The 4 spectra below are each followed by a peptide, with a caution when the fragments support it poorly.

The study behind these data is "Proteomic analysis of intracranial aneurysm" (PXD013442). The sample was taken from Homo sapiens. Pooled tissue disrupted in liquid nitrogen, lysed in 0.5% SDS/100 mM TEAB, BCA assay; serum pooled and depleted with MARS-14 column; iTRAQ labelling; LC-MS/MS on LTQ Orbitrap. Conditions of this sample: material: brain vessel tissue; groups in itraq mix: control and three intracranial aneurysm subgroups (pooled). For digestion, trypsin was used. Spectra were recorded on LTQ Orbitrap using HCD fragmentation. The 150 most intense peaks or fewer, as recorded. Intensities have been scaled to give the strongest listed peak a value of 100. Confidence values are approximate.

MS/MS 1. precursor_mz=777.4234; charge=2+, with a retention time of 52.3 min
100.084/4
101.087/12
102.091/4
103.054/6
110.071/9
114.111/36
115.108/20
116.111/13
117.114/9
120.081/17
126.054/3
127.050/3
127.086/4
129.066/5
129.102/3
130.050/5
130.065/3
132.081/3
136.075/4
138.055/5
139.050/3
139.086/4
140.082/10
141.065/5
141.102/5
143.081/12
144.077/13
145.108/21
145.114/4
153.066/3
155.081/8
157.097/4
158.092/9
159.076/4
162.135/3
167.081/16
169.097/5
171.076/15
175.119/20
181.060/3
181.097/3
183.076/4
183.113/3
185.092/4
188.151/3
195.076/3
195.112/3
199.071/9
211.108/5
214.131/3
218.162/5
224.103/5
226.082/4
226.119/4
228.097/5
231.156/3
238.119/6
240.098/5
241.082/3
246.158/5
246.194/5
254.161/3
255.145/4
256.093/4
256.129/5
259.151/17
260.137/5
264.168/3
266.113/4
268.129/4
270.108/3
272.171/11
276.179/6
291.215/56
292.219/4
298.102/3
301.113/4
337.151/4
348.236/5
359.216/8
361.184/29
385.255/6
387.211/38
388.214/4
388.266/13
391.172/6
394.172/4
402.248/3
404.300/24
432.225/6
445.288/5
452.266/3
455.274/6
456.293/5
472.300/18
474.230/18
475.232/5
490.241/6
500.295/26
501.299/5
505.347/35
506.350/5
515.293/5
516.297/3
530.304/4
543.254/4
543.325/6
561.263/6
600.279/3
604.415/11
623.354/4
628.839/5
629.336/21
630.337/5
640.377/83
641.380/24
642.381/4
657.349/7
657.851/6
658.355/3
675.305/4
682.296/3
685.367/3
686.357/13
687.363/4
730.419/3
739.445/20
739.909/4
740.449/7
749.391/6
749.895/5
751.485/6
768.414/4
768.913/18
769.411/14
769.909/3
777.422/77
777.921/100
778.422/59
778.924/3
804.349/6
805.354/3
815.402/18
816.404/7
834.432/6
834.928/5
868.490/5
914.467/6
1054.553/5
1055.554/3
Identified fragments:
m/z 114.111: tag reporter
m/z 115.108: tag reporter
m/z 116.111: tag reporter
m/z 117.114: tag reporter
m/z 145.108: tag ion
m/z 158.092: y1-NH3
m/z 175.119: y1
m/z 231.156: a1
m/z 238.119: internal PSA-H2O
m/z 254.161: y2-H2O
m/z 255.145: y2-NH3
m/z 256.129: internal PSA
m/z 259.151: b1
m/z 272.171: y2
m/z 359.216: a2
m/z 385.255: y3
m/z 387.211: b2
m/z 388.214: b2 iso1
m/z 456.293: y4
m/z 472.300: a3
m/z 500.295: b3
m/z 501.299: b3 iso1
m/z 543.325: y5
m/z 623.354: y6-NH3
m/z 640.377: y6
m/z 641.380: y6 iso1
m/z 642.381: y6 iso2
m/z 686.357: b4
m/z 687.363: b4 iso1
m/z 739.445: y7
m/z 740.449: y7 iso1
m/z 768.414: precursor-H2O++
m/z 768.913: precursor-NH3++
m/z 769.411: precursor-NH3++ iso1
m/z 769.909: precursor-NH3++ iso2
m/z 777.422: precursor++
m/z 777.921: precursor++ iso1
m/z 778.422: precursor++ iso2
m/z 778.924: precursor++ iso3
m/z 815.402: b5
m/z 816.404: b5 iso1
m/z 868.490: y8
m/z 914.467: b6
m/z 1054.553: y9
m/z 1055.554: y9 iso1
Interpretation: (+144.10)-NQLE(+57.02)EVPSALPR (prob. 0.65) / (+144.10)-NQLEE(+57.02)VPSALPR (prob. 0.05)
These differ only in where the modification sits.

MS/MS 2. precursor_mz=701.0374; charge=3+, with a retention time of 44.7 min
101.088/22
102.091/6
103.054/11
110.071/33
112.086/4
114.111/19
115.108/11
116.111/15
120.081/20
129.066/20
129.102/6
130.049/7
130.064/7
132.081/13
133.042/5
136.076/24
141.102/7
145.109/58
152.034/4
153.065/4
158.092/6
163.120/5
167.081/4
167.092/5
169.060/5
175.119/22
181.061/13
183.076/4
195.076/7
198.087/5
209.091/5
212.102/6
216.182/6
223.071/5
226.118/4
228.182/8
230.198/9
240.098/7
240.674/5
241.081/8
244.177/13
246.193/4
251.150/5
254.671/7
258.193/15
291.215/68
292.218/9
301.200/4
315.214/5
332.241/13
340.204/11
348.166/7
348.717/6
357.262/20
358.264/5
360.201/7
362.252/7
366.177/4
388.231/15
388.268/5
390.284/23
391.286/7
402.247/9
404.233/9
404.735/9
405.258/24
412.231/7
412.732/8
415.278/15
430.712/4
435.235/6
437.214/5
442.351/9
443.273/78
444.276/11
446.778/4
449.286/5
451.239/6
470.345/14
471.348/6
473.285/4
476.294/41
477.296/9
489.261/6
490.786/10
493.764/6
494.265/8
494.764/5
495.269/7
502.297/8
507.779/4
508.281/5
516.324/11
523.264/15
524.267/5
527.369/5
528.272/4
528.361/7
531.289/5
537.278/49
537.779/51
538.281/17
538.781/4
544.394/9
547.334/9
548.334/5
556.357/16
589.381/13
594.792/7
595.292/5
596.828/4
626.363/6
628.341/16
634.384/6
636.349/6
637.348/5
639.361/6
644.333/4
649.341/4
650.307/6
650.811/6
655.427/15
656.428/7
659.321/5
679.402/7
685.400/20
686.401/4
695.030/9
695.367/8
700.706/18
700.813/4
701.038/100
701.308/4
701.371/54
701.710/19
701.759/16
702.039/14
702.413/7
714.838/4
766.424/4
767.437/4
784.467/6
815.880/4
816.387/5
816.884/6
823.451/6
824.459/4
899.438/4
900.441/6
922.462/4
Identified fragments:
m/z 112.086: immonium R-NH3
m/z 114.111: tag reporter
m/z 115.108: tag reporter
m/z 116.111: tag reporter
m/z 120.081: immonium F
m/z 136.076: immonium Y
m/z 145.109: tag ion
m/z 158.092: y1-NH3
m/z 175.119: y1
m/z 230.198: a1
m/z 258.193: b1
m/z 357.262: b2
m/z 358.264: b2 iso1
m/z 412.231: y6++
m/z 412.732: y6++ iso1
m/z 437.214: y3
m/z 442.351: a3
m/z 470.345: b3
m/z 471.348: b3 iso1
m/z 477.296: internal GK(+144.10)F
m/z 493.764: y7++
m/z 494.265: y7++ iso1
m/z 494.764: y7++ iso2
m/z 527.369: b4
m/z 528.272: y8-H2O++
m/z 537.278: y8++
m/z 537.779: y8++ iso1
m/z 538.281: y8++ iso2
m/z 538.781: y8++ iso3
m/z 594.792: y9++
m/z 595.292: y9++ iso1
m/z 650.307: y10-NH3++
m/z 650.811: y10-NH3++ iso1
m/z 655.427: b5
m/z 656.428: b5 iso1
m/z 695.030: precursor-NH3+++
m/z 695.367: precursor-NH3+++ iso1
m/z 700.706: precursor+++
m/z 701.038: precursor+++ iso1
m/z 701.371: precursor+++ iso2
m/z 701.710: precursor+++ iso3
m/z 767.437: b6-NH3
m/z 784.467: b6
m/z 815.880: y13++
m/z 816.387: y13++ iso1
m/z 816.884: y13++ iso2
m/z 823.451: y6
m/z 824.459: y6 iso1
Interpretation: (+144.10)-IVLGQEQDSYGGK(+144.10)FDR isolated at M+1 (prob. 0.90)
Chemical formula: C87[13C]6H146N24[15N]2O29
Theoretical neutral mass: 2099.0891 Da
Protein: Serum amyloid P-component (APCS, P02743)
Location: 150-165

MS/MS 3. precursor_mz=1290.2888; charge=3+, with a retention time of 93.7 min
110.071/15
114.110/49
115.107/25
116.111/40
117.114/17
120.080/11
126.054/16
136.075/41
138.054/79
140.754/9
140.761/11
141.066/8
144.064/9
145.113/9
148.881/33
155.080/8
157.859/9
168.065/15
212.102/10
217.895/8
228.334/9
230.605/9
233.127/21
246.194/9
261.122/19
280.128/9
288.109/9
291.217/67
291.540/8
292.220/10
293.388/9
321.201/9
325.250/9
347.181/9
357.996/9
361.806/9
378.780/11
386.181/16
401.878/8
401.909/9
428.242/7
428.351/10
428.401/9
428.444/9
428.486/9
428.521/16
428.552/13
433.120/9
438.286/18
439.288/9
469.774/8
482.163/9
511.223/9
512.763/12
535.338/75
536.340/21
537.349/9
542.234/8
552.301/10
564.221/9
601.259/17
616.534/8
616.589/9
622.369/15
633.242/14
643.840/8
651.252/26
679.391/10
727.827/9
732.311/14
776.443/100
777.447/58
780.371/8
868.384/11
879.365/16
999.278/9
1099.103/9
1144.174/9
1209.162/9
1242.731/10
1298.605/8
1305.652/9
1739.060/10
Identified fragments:
m/z 110.071: immonium H
m/z 114.110: tag reporter
m/z 115.107: tag reporter
m/z 116.111: tag reporter
m/z 117.114: tag reporter
m/z 120.080: immonium F
m/z 136.075: immonium Y
m/z 291.217: y1
m/z 292.220: y1 iso1
m/z 386.181: b3-H2O
m/z 438.286: y2
m/z 439.288: y2 iso1
m/z 535.338: y3
m/z 536.340: y3 iso1
m/z 537.349: y3 iso2
m/z 564.221: b4
m/z 622.369: y4
m/z 633.242: b5-H2O
m/z 651.252: b5
m/z 679.391: y5
m/z 732.311: b6-H2O
m/z 776.443: y6
m/z 777.447: y6 iso1
m/z 879.365: b7
Interpretation: (+144.10)-DGSC(+57.02)SVEYIPYEAGTYSLNVTYGGHQVPGSPFK(+144.10) isolated at M+1 (prob. 0.85) / (+144.10)-DGSC(+57.02)SVEYIPYEAGTYSLN(+0.98)VTYGGHQVPGSPFK(+144.10) (prob. 0.05)
A deamidated peptide is hard to tell from a heavier isotope of the unmodified one.
Chemical formula: C168[13C]6H255N41[15N]2O55S
Theoretical neutral mass: 3866.8341 Da
Protein: Filamin-A (FLNA, P21333)
Location: 1407-1439

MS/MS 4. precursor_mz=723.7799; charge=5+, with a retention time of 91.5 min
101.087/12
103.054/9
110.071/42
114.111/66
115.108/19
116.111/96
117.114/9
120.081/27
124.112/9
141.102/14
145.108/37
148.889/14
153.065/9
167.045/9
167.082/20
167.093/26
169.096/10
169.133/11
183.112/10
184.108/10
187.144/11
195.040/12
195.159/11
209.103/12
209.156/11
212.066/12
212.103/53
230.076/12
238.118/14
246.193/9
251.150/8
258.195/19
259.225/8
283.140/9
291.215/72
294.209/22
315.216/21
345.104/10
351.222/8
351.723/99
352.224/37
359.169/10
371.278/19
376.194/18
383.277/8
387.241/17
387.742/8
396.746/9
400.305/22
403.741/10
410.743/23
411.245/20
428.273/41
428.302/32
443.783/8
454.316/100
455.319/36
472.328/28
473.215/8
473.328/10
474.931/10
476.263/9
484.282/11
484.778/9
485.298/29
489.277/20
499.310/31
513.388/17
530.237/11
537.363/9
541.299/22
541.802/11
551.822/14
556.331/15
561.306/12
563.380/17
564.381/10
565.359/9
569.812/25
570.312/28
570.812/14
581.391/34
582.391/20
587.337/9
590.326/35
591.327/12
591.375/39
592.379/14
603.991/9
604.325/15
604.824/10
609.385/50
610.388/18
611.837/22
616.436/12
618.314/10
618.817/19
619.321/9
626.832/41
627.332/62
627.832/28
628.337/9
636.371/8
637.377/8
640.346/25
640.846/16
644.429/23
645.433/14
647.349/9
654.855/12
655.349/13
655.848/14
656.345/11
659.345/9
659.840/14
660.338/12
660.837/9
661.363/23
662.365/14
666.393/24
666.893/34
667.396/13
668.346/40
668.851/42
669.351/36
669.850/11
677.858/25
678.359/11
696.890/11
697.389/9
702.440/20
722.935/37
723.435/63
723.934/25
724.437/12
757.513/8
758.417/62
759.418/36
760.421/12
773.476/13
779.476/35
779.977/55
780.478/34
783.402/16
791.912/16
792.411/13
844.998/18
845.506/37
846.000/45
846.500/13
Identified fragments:
m/z 110.071: immonium H
m/z 114.111: tag reporter
m/z 115.108: tag reporter
m/z 116.111: tag reporter
m/z 117.114: tag reporter
m/z 120.081: immonium F
m/z 145.108: tag ion
m/z 258.195: b1
m/z 345.104: internal DND
m/z 359.169: y3-NH3
m/z 371.278: b2
m/z 376.194: y3
m/z 410.743: b6++
m/z 411.245: b6++ iso1
m/z 454.316: b3-H2O
m/z 455.319: b3-H2O iso1
m/z 472.328: b3
m/z 473.215: internal PNFN
m/z 473.328: b3 iso1
m/z 484.282: b7++
m/z 489.277: y4
m/z 530.237: internal PNFNG
m/z 541.299: b8++
m/z 541.802: b8++ iso1
m/z 561.306: b9-NH3++
m/z 569.812: b9++
m/z 570.312: b9++ iso1
m/z 570.812: b9++ iso2
m/z 581.391: a4
m/z 582.391: a4 iso1
m/z 590.326: y5
m/z 591.327: y5 iso1
m/z 591.375: b4-H2O
m/z 592.379: b4-H2O iso1
m/z 609.385: b4
m/z 610.388: b4 iso1
m/z 618.314: b10-H2O++
m/z 618.817: b10-NH3++
m/z 619.321: b10-NH3++ iso1
m/z 627.332: b10++
m/z 627.832: b10++ iso1
m/z 628.337: b10++ iso2
m/z 661.363: y6
m/z 662.365: y6 iso1
m/z 668.851: b11-H2O++
m/z 669.351: b11-H2O++ iso1
m/z 669.850: b11-H2O++ iso2
m/z 677.858: b11++
m/z 678.359: b11++ iso1
m/z 758.417: y7
m/z 759.418: y7 iso1
m/z 760.421: y7 iso2
m/z 783.402: b13-NH3++
m/z 791.912: b13++
m/z 792.411: b13++ iso1
m/z 846.000: y14++
m/z 846.500: y14++ iso1
Interpretation: (+144.10)-IITHPNFNGN(+0.98)TLDNDIM(+15.99)LIK(+144.10)LSSPATLNSR (prob. 0.45) / (+144.10)-IITHPNFNGNTLDN(+0.98)DIM(+15.99)LIK(+144.10)LSSPATLNSR (prob. 0.15) / (+144.10)-IITHPNFN(+0.98)GNTLDNDIM(+15.99)LIK(+144.10)LSSPATLNSR (prob. 0.10) / (+144.10)-IITHPNFNGNTLDNDIM(+15.99)LIK(+144.10)LSSPATLNSR isolated at M+1 (prob. 0.10)